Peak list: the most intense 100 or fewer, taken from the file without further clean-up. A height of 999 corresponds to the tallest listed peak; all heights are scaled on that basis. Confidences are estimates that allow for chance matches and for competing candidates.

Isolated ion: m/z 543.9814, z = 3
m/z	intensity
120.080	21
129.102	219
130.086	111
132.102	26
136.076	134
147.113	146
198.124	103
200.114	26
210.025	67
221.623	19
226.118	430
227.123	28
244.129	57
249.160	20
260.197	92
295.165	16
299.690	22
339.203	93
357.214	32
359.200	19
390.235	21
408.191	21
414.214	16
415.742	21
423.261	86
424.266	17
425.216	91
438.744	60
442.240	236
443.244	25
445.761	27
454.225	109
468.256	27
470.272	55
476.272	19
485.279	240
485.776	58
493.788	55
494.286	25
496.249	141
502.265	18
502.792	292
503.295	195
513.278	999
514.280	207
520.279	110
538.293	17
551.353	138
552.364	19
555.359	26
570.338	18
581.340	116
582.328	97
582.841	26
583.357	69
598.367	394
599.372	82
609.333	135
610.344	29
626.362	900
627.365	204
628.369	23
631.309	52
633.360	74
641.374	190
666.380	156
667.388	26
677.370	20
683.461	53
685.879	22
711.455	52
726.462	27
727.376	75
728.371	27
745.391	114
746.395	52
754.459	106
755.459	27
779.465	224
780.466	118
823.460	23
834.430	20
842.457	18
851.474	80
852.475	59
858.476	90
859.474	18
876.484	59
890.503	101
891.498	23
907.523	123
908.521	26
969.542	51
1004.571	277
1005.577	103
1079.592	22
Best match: (carb)-RIEAIPQIDKYLK (prob. 90%)
Mods: carbamylation on the N-terminus
Theoretical neutral mass: 1628.9250 Da
Precursor mass error: -1.6 ppm
Matched intensity: 81%
Cleavages seen: 11 of 12
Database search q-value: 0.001
Protein: Glutathione S-transferase class-mu 26 kDa isozyme (P08515)
Protein positions: 182-194
Protein's organism: Schistosoma japonicum
Precursor neutral mass: 1628.922 Da
Order not fixed by the main ion series: I2-E3
Assigned peaks: 129.102 -> y1-H2O; 130.086 -> y1-NH3; 136.076 -> immonium Y; 147.113 -> y1; 198.124 -> int(PQ-CO); 200.114 -> b1; 221.623 -> b3++; 226.118 -> int(PQ); 227.123 -> int(PQ) M+1; 244.129 -> int(DK); 260.197 -> y2; 339.203 -> int(IPQ); 357.214 -> int(IDK); 390.235 -> y6++; 423.261 -> y3; 424.266 -> y3 M+1; 425.216 -> b3-NH3; 442.240 -> b3; 443.244 -> b3 M+1; 454.225 -> int(PQID); 485.279 -> a4; 493.788 -> y8-H2O++; 494.286 -> y8-H2O++ M+1; 496.249 -> b4-NH3; 502.792 -> y8++; 503.295 -> y8++ M+1; 513.278 -> b4; 514.280 -> b4 M+1; 520.279 -> int(IDKY); 551.353 -> y4; 582.328 -> int(PQIDK); 598.367 -> a5; 599.372 -> a5 M+1; 609.333 -> b5-NH3; 626.362 -> b5; 627.365 -> b5 M+1; 628.369 -> b5 M+2; 666.380 -> y5; 667.388 -> y5 M+1; 677.370 -> b11-NH3++; 685.879 -> b11++; 745.391 -> int(PQIDKY); 746.395 -> int(PQIDKY) M+1; 779.465 -> y6; 780.466 -> y6 M+1; 851.474 -> b7; 852.475 -> b7 M+1; 890.503 -> y7-NH3; 907.523 -> y7; 908.521 -> y7 M+1; 1004.571 -> y8; 1005.577 -> y8 M+1; 1079.592 -> b9

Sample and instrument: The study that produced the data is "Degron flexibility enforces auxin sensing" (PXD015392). The sample comes from Arabidopsis thaliana. The sample was digested using trypsin. The measurements were made on Q Exactive Plus.